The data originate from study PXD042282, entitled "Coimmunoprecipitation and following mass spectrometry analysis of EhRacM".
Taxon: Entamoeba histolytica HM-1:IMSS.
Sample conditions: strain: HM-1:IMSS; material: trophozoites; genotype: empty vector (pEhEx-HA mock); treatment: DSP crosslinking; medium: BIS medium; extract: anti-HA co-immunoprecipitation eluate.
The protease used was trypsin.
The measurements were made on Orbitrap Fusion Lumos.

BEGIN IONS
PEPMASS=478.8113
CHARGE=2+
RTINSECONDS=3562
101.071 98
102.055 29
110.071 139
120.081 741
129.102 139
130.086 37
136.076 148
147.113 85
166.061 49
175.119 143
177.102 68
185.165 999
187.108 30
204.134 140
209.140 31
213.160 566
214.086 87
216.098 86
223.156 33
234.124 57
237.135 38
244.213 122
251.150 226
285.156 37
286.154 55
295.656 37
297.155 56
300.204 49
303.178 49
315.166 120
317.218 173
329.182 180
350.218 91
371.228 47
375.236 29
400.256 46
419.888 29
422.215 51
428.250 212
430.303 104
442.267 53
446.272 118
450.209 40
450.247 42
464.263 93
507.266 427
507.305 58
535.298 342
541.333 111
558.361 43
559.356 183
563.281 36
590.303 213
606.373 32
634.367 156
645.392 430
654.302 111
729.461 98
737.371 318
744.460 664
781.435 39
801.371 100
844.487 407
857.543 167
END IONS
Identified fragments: y1 +K at 147.113, y2 +G at 204.134, y3 +I at 317.218, y4 +L at 430.303, y5 +Q at 558.361, y6 +S at 645.392, y7 +V at 744.460, y8 +L at 857.543, b2 +VL at 213.160, y1-H2O at 129.102, y1-NH3 at 130.086, y2-NH3 at 187.108, y5-NH3 at 541.333, a2 at 185.165, int VSQ-H2O at 297.155, int VSQ at 315.166, int SQL at 329.182, int LVSQ at 428.250, int SQLI at 442.267, immonium Q at 101.071
Peptide candidates:
* VLVSQLIGK	99%
Precursor error: +1.5 ppm; Bonds covered: 8 of 8; Order not fixed by the main ion series: none
Likely also present: LHVNAVFM(+15.99)GFQR/3 at m/z 478.92, with y1 at 175.119, b2 at 251.150, y2 at 303.178, b3 at 350.218, y3 at 450.247, b4 at 464.263, y4 at 507.266, b5 at 535.298, b6 at 634.367, y5 at 654.302, b7 at 781.435, y6 at 801.371